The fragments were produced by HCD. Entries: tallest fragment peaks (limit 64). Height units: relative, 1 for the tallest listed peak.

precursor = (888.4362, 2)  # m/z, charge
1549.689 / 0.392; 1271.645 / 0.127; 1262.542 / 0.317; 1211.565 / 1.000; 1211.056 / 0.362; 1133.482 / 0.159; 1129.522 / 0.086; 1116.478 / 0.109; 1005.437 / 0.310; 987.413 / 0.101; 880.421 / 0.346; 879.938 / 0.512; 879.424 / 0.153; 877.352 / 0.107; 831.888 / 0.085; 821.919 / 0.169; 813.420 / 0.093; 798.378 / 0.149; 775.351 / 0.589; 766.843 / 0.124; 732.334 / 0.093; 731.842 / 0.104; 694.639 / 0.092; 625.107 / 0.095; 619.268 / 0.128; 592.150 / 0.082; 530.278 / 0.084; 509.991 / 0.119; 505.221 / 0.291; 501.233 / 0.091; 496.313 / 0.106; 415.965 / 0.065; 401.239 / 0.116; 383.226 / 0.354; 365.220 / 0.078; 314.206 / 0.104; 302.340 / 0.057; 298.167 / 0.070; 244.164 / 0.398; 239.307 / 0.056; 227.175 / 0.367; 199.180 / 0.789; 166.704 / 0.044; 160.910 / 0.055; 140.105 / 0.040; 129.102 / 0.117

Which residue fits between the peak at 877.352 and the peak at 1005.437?
The difference is 128.085, which corresponds to lysine (K), residue mass 128.095.

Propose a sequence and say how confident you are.
IISSIEQKEENKGGED
Chance of being right: 99%
Next best: none found

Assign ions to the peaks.
199.180  a2
775.351  y14^2
1549.689  y14
227.175  b2
383.226  b4-H2O
1262.542  y11
1005.437  y9
505.221  y5
821.919  b15^2
879.424  parent-H2O^2
619.268  y6
1271.645  b11
766.843  y14-NH3^2
401.239  b4
1116.478  y10-NH3
877.352  y8
496.313  b5-H2O
314.206  b3
731.842  y13^2
501.233  internal-KEEN
831.888  y15^2

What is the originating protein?
14-3-3 protein epsilon (YWHAE, P62258), residues 62 to 77.

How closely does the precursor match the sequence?
m/z calculated: 888.4365. Resulting error: -0.4 ppm.

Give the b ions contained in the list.
b2, b3, b4, b11 and b15.

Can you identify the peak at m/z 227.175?
The annotation at m/z 227.175 is b2, which stands for the first 2 residues (II), charge 1+.